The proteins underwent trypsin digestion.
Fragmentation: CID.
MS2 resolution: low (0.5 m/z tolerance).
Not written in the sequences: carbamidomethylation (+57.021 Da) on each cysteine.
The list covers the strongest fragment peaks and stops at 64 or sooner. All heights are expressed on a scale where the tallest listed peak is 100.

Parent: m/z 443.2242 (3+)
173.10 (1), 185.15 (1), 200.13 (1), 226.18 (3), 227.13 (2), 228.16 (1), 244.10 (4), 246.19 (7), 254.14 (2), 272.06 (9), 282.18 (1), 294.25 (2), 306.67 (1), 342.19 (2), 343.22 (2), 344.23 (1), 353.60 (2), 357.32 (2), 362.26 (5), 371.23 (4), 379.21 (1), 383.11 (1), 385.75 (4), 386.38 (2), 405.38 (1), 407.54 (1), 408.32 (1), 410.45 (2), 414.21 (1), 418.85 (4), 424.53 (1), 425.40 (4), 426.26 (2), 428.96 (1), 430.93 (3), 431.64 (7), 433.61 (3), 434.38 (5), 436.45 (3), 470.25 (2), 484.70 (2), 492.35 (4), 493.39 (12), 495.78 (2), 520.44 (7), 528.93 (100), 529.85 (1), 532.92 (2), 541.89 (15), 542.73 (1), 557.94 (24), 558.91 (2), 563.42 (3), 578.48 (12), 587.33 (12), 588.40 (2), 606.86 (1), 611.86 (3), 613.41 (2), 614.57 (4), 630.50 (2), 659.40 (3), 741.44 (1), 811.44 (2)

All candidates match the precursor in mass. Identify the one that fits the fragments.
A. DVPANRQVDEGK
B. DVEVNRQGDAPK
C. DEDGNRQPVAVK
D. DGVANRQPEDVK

D, namely DGVANRQPEDVK. Matched b and y ions: 2 for A, 7 for B, 6 for C and 17 for D.

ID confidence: near certain
Fragment annotation: {"y2": 246.19, "y5": 587.33, "y7++": 436.45, "y8++": 493.39, "y9++": 528.93, "y10++": 578.48, "b3": 272.06, "b6": 613.41, "b7++": 371.23, "b10++": 541.89, "b3-H2O": 254.14, "a3": 244.10, "y5 isotope": 588.40}